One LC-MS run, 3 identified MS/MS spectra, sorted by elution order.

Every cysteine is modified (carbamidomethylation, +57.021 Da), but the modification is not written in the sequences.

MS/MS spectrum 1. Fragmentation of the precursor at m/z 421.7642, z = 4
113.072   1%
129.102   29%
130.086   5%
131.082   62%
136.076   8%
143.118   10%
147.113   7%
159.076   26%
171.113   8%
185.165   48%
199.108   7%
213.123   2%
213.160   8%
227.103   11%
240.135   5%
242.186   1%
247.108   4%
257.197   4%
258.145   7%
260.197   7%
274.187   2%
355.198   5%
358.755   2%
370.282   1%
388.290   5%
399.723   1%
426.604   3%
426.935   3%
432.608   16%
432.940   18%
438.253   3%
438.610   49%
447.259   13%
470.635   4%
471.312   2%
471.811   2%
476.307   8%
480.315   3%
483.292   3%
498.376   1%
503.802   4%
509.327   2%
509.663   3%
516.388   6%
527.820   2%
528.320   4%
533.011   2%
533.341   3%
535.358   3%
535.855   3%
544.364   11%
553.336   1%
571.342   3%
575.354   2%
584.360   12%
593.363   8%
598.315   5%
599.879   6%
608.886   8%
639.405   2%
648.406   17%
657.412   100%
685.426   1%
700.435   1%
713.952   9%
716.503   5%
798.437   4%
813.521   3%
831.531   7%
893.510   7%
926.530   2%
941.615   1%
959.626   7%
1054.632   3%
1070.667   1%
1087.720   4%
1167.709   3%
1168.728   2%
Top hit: SAVIPEKKDTVKKLK [firm]
Fragment ions:
129.102: y1-H2O
130.086: y1-NH3
131.082: a2
143.118: internal AV-CO
147.113: y1
159.076: b2
171.113: internal AV
185.165: internal VI-CO
199.108: internal PE-CO
213.160: internal VI
227.103: internal PE
240.135: b3-H2O
242.186: y2-H2O
257.197: internal KK
258.145: b3
260.197: y2
355.198: internal PEK
358.755: y6++
370.282: y3-H2O
388.290: y3
438.610: y11+++
471.312: y8-H2O++
471.811: y8-H2O++ 13C
476.307: y12+++
480.315: y8++
483.292: internal PEKK
498.376: y4-H2O
509.327: y13+++
509.663: y13+++ 13C
516.388: y4
533.011: y14+++
533.341: y14+++ 13C
535.358: y9-H2O++
535.855: y9-NH3++
544.364: y9++
599.879: y10-H2O++
608.886: y10++
648.406: y11-H2O++
657.412: y11++
713.952: y12++
716.503: y6
813.521: y7-H2O
831.531: y7
941.615: y8-H2O
959.626: y8
1087.720: y9

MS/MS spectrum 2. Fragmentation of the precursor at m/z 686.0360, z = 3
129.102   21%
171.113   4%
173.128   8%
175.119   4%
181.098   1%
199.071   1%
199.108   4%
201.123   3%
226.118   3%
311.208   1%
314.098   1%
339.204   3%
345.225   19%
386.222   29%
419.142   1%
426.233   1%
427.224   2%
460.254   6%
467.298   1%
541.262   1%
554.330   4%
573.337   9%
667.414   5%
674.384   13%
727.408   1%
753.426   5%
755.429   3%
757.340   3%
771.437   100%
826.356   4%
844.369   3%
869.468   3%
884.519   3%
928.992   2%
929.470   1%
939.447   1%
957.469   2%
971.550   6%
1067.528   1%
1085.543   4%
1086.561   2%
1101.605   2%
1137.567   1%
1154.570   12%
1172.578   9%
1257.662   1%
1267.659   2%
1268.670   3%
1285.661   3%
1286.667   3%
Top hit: SLKPGALSN[+0.9840]SESIPTIDGLR [firm]
Fragment ions:
171.113: internal GL
173.128: a2
175.119: y1
181.098: internal PT-H2O
199.108: internal PT
201.123: b2
226.118: internal PGA
311.208: b3-H2O
339.204: internal PGAL
345.225: y3
386.222: y7++
419.142: internal SN[+0.9840]SE
426.233: b9-H2O++
460.254: y4
541.262: internal PGALSN[+0.9840]
554.330: b6
573.337: y5
667.414: b7
674.384: y6
753.426: y7-H2O
771.437: y7
869.468: b9
884.519: y8
971.550: y9
1067.528: b11-H2O
1085.543: b11
1154.570: b12-H2O
1172.578: b12
1257.662: a13
1267.659: b13-H2O
1268.670: b13-H2O 13C
1285.661: b13
1286.667: b13 13C

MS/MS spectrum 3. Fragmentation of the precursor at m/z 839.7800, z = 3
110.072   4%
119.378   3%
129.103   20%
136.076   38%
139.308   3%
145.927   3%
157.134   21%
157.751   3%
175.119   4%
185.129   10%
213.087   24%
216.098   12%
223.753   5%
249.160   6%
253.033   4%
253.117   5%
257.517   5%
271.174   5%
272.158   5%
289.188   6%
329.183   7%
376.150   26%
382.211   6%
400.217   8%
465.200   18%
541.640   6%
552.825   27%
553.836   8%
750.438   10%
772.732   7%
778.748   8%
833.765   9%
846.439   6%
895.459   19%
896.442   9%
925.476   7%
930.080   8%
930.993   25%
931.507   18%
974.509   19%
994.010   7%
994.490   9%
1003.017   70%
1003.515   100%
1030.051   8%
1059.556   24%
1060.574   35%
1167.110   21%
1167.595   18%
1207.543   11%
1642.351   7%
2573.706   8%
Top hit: ALSQLGSAVEVNEDIPPRRYFR [good]
Fragment ions:
136.076: imm. Y
157.134: a2
175.119: y1
185.129: b2
216.098: internal SQ
272.158: b3
329.183: internal LSQ
382.211: b4-H2O
400.217: b4
552.825: y8++
833.765: parent-H2O+++
895.459: y14++
930.993: y15++
974.509: y16++
994.010: y17-H2O++
994.490: y17-NH3++
1003.017: y17++
1003.515: y17++ 13C
1059.556: y18++
1167.110: y20++

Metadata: Sample from Homo sapiens. Cleavage enzyme: trypsin. Which fragmentation method? HCD.